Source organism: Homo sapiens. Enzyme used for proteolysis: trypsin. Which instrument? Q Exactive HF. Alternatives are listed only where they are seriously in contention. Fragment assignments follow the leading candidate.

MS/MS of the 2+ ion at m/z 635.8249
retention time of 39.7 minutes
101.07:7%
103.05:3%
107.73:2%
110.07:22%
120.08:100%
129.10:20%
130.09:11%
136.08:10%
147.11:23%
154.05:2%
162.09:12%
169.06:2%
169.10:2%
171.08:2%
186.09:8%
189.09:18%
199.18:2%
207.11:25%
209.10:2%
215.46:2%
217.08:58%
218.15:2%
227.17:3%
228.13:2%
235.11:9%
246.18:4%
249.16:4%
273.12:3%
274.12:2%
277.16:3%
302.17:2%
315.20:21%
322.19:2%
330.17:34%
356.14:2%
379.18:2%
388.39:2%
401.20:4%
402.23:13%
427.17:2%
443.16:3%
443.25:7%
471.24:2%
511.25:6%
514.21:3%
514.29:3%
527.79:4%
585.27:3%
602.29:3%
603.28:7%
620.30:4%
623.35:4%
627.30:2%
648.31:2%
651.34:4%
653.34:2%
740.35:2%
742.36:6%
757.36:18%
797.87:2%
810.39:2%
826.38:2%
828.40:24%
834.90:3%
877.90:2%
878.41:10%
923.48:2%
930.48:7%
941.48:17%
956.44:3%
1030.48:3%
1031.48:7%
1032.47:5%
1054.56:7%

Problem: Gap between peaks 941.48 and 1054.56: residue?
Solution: Subtraction gives 113.08, which matches the residue mass of leucine or isoleucine (L/I) (113.08).

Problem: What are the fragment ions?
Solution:
- 147.11: y1 +K
- 218.15: y2 +A
- 315.20: y3 +P
- 402.23: y4 +S
- 620.30: y5 +W[+31.9898]
- 757.36: y6 +H
- 379.18: y6 2+
- 828.40: y7 +A
- 941.48: y8 +L
- 471.24: y8 2+
- 1054.56: y9 +I
- 527.79: y9 2+
- 217.08: b2 +SE
- 330.17: b3 +I
- 443.25: b4 +L
- 514.29: b5 +A
- 651.34: b6 +H
- 956.44: b8 +W[+31.9898]S
- 129.10: y1-H2O
- 130.09: y1-NH3
- 602.29: y5-H2O
- 603.28: y5-NH3
- 810.39: y7-H2O
- 923.48: y8-H2O
- 189.09: a2
- 302.17: a3
- 623.35: a6
- 169.10: int(PA)
- 199.18: int(IL-CO)
- 209.10: int(AH)
- 227.17: int(IL)
- 356.14: int(HW[+31.9898])
- 427.17: int(AHW[+31.9898])
- 443.16: int(HW[+31.9898]S)
- 514.21: int(AHW[+31.9898]S)
- 110.07: imm H

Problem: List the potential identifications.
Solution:
1) SEILAHW[+31.9898]SPAK (90%)

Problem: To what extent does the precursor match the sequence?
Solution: The m/z calculates to 635.8250, so the error is -0.1 ppm.

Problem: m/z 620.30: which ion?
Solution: You are looking at y5 at m/z 620.30, which corresponds to the last 5 residues (WSPAK), charge 1+.